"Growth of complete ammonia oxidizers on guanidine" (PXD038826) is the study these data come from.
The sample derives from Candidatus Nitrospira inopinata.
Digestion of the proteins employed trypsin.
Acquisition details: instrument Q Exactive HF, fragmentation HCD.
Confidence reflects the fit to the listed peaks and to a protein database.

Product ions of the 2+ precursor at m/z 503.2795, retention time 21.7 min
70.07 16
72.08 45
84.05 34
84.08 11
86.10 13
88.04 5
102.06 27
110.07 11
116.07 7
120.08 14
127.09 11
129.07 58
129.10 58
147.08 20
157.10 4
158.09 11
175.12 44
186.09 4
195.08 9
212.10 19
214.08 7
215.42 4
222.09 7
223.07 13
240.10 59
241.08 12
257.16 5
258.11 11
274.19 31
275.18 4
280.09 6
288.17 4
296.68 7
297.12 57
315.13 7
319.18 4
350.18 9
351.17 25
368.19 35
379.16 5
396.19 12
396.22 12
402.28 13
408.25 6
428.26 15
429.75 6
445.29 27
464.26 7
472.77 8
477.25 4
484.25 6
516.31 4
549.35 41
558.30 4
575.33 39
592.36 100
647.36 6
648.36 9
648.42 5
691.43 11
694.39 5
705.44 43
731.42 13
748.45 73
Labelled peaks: 175.12 = y1 +R | 274.19 = y2 +V | 445.29 = y3 +K[Carbamyl] | 592.36 = y4 +F | 296.68 = y4 2+ | 691.43 = y5 +V | 748.45 = y6 +G | 258.11 = b2 +EQ | 315.13 = b3 +G | 158.09 = y1-NH3 | 257.16 = y2-NH3 | 428.26 = y3-NH3 | 575.33 = y4-NH3 | 288.17 = y4-NH3 2+ | 731.42 = y6-NH3 | 240.10 = b2-H2O | 241.08 = b2-NH3 | 297.12 = b3-H2O | 396.19 = b4-H2O | 102.06 = a1 | 129.10 = int(GV-CO) | 157.10 = int(GV) | 186.09 = int(QG) | 319.18 = int(FK[Carbamyl]) | 72.08 = immonium V | 84.05 = immonium E-H2O | 120.08 = immonium F
Best candidate: EQGVFK[Carbamyl]VR (good, 90%)
Monoisotopic mass: 1004.5403 Da | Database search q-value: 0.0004 | Organism: Candidatus Nitrospira | Neutral mass: 1004.544 Da